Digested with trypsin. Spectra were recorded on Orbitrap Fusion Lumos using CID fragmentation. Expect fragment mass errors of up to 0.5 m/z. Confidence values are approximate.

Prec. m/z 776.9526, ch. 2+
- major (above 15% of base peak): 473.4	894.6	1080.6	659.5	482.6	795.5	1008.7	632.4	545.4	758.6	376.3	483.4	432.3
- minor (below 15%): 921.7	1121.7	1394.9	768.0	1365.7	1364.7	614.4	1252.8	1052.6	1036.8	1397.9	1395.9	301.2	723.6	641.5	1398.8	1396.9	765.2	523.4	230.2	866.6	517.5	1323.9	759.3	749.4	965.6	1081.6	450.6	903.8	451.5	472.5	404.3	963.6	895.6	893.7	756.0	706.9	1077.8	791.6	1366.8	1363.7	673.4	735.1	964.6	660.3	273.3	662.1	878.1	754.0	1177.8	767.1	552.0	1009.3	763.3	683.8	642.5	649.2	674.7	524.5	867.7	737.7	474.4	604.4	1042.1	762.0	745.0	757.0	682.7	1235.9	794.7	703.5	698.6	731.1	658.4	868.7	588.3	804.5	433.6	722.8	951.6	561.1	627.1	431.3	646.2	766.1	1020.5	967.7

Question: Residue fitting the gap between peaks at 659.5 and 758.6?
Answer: The residue matching the gap of 99.1 is valine (V), residue mass 99.1.

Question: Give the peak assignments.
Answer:
273.3  a1
301.2  b1
376.3  y1
404.3  a2
432.3  b2
473.4  y2
474.4  y2 13C
517.5  a3
545.4  b3
614.4  b4-H2O
632.4  b4
641.5  y3-H2O
659.5  y3
660.3  y3 13C
758.6  y4
768.0  precursor-H2O^2
795.5  b5
866.6  a6
894.6  b6
895.6  b6 13C
921.7  y5
1008.7  y6
1052.6  a7
1080.6  b7
1081.6  b7 13C
1121.7  y7
1177.8  b8
1252.8  y8

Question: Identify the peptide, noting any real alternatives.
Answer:
  [TMT6plex]-AMLSYVWPK[TMT6plex]: 99%

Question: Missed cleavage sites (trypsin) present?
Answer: No missed cleavages.

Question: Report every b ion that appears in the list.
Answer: b1, b2, b3, b4, b5, b6, b7 and b8.